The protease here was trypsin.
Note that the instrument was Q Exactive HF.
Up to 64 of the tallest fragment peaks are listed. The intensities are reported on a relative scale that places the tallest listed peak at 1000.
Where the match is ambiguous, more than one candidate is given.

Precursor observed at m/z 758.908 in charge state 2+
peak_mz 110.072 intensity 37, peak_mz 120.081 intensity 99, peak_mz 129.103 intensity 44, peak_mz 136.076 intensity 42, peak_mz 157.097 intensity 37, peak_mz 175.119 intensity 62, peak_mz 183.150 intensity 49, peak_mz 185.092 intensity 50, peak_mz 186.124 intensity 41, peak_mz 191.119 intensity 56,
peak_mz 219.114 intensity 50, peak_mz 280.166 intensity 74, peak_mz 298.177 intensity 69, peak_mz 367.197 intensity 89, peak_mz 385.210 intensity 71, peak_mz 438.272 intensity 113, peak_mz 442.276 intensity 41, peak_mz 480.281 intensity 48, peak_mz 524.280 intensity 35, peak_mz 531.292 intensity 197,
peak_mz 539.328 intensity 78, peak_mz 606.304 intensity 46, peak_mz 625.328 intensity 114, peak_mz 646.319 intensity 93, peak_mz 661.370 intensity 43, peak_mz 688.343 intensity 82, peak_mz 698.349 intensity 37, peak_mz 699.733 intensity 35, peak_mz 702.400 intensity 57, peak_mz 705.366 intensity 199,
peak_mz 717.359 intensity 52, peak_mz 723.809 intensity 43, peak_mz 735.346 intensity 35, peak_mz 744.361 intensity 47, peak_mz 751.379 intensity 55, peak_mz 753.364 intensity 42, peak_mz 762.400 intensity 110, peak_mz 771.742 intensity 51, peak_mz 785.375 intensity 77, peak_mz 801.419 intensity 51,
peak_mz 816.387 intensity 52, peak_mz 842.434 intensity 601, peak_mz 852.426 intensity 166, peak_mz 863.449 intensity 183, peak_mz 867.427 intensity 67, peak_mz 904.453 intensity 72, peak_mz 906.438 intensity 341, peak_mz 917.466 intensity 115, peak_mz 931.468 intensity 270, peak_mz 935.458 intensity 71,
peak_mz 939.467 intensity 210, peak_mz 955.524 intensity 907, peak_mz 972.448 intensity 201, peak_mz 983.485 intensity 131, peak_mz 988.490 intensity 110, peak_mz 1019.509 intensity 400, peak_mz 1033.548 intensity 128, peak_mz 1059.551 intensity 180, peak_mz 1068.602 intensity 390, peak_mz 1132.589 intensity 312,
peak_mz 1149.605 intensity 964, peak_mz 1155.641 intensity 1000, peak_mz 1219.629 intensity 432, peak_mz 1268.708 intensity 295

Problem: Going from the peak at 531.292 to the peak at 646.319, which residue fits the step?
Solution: The distance between the peaks is 115.027, which fits the residue mass of aspartate (D), 115.027.

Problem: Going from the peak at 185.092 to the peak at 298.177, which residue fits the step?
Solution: The residue matching the gap of 113.085 is leucine or isoleucine (L/I), residue mass 113.084.

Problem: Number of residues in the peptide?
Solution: 13 residues.

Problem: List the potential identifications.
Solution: SPLSLLM[Oxidation]IDNIER 99%

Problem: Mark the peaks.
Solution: a2 (157.10), y1 (175.12), b2 (185.09), b3-H2O (280.17), b3 (298.18), b4-H2O (367.20), b4 (385.21), b5-H2O (480.28), y4 (531.29), y5 (646.32), y7-CH4SO (842.43), y7 (906.44), y8-CH4SO (955.52), y9-CH4SO (1068.60), y10-CH4SO (1155.64), y10 (1219.63)

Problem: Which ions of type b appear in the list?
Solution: b2, b3 and b4.

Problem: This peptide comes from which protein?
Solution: Vesicle-fusing ATPase (BN1205_009910, B9PVD8, Toxoplasma gondii), residues 594 to 606.

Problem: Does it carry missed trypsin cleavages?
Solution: No missed cleavages.

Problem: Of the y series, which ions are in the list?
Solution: y1, y4, y5, y7 and y10.